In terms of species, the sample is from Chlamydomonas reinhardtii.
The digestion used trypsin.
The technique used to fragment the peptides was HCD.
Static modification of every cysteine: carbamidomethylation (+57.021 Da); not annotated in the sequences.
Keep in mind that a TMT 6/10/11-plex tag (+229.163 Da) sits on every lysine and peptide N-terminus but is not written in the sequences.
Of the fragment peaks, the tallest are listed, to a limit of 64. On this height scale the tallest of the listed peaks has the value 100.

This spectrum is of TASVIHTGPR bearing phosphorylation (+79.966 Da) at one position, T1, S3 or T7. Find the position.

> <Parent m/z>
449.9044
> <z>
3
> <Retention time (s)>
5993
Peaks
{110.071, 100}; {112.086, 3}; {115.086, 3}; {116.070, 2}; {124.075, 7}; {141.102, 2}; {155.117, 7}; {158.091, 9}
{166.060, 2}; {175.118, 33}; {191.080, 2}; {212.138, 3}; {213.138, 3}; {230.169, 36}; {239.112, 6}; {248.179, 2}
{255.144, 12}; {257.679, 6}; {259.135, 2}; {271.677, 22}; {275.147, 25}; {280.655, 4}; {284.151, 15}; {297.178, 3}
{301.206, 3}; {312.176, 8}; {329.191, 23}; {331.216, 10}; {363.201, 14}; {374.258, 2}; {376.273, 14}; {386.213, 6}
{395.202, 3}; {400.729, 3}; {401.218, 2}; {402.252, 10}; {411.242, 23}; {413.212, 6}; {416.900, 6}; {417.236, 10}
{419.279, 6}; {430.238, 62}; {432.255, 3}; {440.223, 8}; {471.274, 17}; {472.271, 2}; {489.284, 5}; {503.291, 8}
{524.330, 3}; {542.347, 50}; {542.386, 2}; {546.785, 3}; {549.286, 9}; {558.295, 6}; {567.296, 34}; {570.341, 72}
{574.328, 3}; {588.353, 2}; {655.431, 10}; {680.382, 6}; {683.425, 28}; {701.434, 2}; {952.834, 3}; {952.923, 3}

With the modification on S3 there is a fit to b(1) at 331.216 and b(2) at 402.252; with it on T1 there is not. y(5)^2+ at 284.151, y(4) at 430.238 and y(5) at 567.296 can be matched with the modification on S3, but not with it on T7. The modification resides on S3; written in full, TAS[Phospho]VIHTGPR.

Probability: 0.99
Annotated peaks: 110.071 [H immonium] | 570.341 [b(4)-H3PO4] | 430.238 [y(4)] | 230.169 [tag ion] | 567.296 [y(5)] | 175.118 [y(1)] | 683.425 [b(5)-H3PO4] | 275.147 [y(5)-H2O^2+] | 329.191 [y(3)] | 471.274 [b(3)-H3PO4] | 284.151 [y(5)^2+] | 255.144 [y(2)-NH3] | 402.252 [b(2)] | 331.216 [b(1)] | 158.091 [y(1)-NH3] | 549.286 [y(5)-H2O] | 680.382 [y(6)] | 239.112 [HT internal] | 413.212 [y(4)-NH3] | 112.086 [R-NH3 immonium] | 374.258 [a(2)]